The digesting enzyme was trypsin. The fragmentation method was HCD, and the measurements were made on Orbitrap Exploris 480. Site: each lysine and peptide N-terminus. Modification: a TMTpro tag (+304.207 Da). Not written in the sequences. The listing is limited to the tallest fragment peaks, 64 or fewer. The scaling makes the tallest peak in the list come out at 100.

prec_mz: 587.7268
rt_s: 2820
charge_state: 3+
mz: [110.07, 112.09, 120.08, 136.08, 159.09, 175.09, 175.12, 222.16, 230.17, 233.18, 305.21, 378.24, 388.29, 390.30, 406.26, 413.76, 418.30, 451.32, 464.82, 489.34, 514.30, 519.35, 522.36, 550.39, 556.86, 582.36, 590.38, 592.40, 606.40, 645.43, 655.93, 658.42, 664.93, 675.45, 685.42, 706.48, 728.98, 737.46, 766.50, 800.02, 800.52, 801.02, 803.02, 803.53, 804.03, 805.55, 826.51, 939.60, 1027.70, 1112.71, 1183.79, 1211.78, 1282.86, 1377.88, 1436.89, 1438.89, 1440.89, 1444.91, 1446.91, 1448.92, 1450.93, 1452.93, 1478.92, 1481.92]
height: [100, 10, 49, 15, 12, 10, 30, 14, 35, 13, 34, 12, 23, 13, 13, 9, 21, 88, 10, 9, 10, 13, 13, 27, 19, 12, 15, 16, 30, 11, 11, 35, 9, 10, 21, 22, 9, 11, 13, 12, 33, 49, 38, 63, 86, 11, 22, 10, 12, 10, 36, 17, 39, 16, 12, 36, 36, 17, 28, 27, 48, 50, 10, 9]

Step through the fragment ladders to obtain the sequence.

A neutral mass of 1760.159 Da follows from the precursor at m/z 587.7268 with charge 3+.

We read the y series from the C-terminus, starting from water plus a proton (19.018):
y1 451.32: +432.30 = K(+304.21)
y2 550.39: +99.07 = V
y(n) 706.48: +156.09 = a gap that may be R, or G + V (this step gives no order)
y(n) 805.55: +99.07 = V
The whole peptide (MH+) lies 955.62 above the last y ion, matching a stretch that the mass alone does not identify

b series from the N-terminal end, starting value H+ (1.007):
b1 406.26: +405.25 = T with the terminal +304.21
b2 519.35: +113.09 = L/I
b3 675.45: +156.10 = R
b(n) 1112.71: +437.26 = a stretch that the mass alone does not identify
b(n) 1211.78: +99.07 = V
Step from the final b ion to the whole peptide (MH+ - H2O): 531.38 = a gap that may be K(+304.21) + V (this step gives no order)

Across the two ladders, b 675.45 to the complement of y 805.55: 281.17 = a stretch that the mass alone does not identify
Across the two ladders, b 1112.71 to the complement of y 706.48: 57.02 = G

Putting the steps together: TLR[281.17 Da]VGVVK. This is not a full sequence. I and L are not distinguished.

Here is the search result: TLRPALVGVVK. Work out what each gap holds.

281.17 = PAL (calculated 281.174)
The peptide's calculated mass is 1760.153 Da.

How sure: 99%
Explained peaks:
- 112.09: R-NH3 immonium
- 305.21: whole tag
- 378.24: b4-NH3^2
- 406.26: b1
- 413.76: b5-NH3^2
- 451.32: y1
- 519.35: b2
- 550.39: y2
- 556.86: b8^2
- 606.40: b9^2
- 655.93: b10^2
- 658.42: b3-NH3
- 675.45: b3
- 706.48: y4
- 805.55: y5
- 826.51: b5-NH3
- 939.60: b6-NH3
- 1112.71: b8
- 1183.79: a9
- 1211.78: b9